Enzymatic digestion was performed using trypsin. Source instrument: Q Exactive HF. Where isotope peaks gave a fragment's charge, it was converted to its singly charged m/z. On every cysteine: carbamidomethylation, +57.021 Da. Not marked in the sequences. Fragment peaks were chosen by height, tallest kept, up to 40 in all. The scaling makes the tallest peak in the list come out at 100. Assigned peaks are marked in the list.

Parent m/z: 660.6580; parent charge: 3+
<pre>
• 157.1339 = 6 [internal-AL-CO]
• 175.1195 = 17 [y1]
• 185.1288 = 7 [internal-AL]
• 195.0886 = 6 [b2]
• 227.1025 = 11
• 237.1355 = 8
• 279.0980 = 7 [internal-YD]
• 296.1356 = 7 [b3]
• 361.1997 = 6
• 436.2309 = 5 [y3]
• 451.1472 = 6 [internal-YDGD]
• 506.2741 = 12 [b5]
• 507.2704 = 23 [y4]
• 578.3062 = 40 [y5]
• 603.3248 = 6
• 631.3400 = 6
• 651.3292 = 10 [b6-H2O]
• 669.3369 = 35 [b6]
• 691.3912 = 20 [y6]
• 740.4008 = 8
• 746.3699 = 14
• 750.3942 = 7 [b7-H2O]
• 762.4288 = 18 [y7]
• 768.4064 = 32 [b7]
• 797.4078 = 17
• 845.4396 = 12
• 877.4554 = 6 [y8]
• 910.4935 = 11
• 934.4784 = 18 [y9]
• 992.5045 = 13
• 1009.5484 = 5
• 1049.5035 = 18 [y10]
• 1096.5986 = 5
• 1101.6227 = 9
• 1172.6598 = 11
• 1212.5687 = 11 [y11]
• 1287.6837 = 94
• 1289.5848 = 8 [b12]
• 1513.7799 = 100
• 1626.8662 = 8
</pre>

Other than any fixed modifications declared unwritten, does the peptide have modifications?
None to report.

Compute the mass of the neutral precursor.
The calculation (m/z − 1.00728) × 3 returns 1978.952 Da.

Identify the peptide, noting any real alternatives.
{"HGTPLYVYDGDALAANFR": 0.99}

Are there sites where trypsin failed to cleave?
Missed sites: 0.

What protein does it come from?
L-glutamyl-[BtrI acyl-carrier protein] decarboxylase (btrK1, A0ABY3Z2N5), residues 19 to 36.

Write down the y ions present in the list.
y1, y3, y4, y5, y6, y7, y8, y9, y10 and y11.

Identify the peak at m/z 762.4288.
The ion y7 gives the peak at m/z 762.4288; it corresponds to the last 7 residues (ALAANFR), charge 1+.